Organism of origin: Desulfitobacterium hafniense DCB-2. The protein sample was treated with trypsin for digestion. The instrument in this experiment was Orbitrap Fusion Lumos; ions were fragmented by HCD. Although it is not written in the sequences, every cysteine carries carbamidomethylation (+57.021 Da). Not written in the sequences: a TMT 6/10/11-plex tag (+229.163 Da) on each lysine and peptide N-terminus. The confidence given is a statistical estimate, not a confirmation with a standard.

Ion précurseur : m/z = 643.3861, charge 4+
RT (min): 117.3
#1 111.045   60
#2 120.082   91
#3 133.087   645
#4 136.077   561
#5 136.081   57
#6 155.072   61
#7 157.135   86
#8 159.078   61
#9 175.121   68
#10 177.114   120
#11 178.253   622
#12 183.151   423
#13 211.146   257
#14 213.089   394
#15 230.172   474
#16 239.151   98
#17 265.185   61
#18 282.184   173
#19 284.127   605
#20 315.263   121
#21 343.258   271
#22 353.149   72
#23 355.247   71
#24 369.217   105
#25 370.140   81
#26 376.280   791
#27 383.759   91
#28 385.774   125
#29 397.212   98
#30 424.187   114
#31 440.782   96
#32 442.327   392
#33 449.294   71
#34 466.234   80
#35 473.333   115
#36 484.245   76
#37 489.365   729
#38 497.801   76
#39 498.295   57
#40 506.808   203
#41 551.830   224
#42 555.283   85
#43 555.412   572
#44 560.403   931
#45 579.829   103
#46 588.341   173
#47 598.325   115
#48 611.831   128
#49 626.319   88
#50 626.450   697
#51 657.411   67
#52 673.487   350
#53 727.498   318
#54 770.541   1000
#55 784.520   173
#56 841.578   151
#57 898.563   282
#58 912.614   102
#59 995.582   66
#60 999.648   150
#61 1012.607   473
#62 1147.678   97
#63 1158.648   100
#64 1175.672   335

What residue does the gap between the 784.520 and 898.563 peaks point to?
Measured gap 114.043 versus residue mass 114.043: a match to asparagine (N).

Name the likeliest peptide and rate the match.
{"IVLATGNNYPDALSAAPLALK": 0.99}

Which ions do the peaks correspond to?
imm Y = 136.077, internal TG = 159.078, internal PL-CO = 183.151, internal PL = 211.146, internal PD = 213.089, intact tag = 230.172, internal APL = 282.184, internal PDA = 284.127, a1 = 315.263, b1 = 343.258, y1 = 376.280, y5 2+ = 385.774, internal PDAL = 397.212, b2 = 442.327, internal PDALS = 484.245, y2 = 489.365, internal PDALSA = 555.283, b3 = 555.412, y3 = 560.403, b4 = 626.450, y4 = 673.487, b5 = 727.498, y5 = 770.541, b6 = 784.520, y6 = 841.578, b7 = 898.563, y7 = 912.614, b8-NH3 = 995.582, y8 = 999.648, b8 = 1012.607, a9 = 1147.678, b9-NH3 = 1158.648, b9 = 1175.672

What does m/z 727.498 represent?
m/z 727.498, ion b5, the first 5 residues (IVLAT), charge 1+.

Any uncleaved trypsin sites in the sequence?
None present.